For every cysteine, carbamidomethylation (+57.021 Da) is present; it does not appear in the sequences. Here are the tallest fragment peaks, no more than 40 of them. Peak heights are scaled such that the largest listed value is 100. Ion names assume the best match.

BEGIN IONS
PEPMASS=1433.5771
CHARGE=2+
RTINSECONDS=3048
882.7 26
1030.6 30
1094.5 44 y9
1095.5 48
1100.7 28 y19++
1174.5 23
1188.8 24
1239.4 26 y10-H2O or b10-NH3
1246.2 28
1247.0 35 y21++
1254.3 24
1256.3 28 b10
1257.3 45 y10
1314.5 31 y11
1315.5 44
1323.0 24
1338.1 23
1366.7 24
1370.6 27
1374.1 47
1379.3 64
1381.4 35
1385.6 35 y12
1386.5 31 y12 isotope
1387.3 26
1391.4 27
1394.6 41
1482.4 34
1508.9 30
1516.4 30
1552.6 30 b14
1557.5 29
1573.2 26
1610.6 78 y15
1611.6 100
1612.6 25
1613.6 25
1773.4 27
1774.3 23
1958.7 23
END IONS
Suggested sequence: DGSDYEGWCWPGAAGYPDFTNPTM(+15.99)R
Estimated confidence: probable
Modified residues: oxidation on M24
Theoretical neutral mass: 2865.1435 Da
Precursor error: -1.4 ppm
Intensity explained: 30%
Organism: Equus caballus
Observed mass: 2865.140 Da

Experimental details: Source organism: Equus caballus. Proteins were cut into peptides with trypsin. Acquired on Orbitrap Fusion. The fragment scans are low resolution (about ±0.5 m/z).